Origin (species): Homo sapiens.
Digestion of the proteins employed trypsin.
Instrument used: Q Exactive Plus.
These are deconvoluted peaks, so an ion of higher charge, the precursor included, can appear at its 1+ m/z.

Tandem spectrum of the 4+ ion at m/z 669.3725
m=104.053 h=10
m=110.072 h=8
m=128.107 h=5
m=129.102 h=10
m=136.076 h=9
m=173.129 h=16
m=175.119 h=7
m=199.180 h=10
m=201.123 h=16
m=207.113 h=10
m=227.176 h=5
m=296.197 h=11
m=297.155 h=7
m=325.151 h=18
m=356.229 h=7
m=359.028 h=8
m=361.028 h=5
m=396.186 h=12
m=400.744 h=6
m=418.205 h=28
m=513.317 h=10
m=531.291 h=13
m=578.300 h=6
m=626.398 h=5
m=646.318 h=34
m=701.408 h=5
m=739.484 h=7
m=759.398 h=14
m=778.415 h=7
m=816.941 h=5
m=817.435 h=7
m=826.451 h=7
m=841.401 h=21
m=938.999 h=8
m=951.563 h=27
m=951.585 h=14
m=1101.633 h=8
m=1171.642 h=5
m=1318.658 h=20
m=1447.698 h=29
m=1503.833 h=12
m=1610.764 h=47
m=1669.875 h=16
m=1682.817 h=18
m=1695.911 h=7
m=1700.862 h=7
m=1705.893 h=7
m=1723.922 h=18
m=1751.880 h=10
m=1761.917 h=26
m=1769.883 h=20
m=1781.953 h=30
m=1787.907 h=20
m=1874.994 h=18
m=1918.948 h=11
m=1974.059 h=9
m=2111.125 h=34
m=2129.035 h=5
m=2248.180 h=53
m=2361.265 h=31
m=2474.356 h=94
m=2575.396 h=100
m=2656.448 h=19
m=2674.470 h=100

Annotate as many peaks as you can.
175.119 y1 +R
513.317 y4 +QLP
626.398 y5 +L
739.484 y6 +L
951.563 y8 +PD
1503.833 y13
816.941 y14^2+ +E
1761.917 y15 +E
1874.994 y16 +L
1974.059 y17 +V
2111.125 y18 +H
2248.180 y19 +H
2361.265 y20 +L
2474.356 y21 +L
2575.396 y22 +T
201.123 b2 +VT
701.408 b6
400.744 b7^2+ +V
1171.642 b10 +LEE
1723.922 b15
296.197 b3-18
1705.893 b15-18
1918.948 b17-17
173.129 a2
1695.911 a15
2674.470 precursor
199.180 internal-LL-28
227.176 internal-LL
110.072 imm H
817.435 y14^2+ isotope

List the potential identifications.
VTLLHHVLEEAEKSHPDLLQLPR (confidence 99%)

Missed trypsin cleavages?
1 missed, following K13.

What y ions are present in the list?
y1, y4, y5, y6, y8, y13, y14, y15, y16, y17, y18, y19, y20, y21 and y22.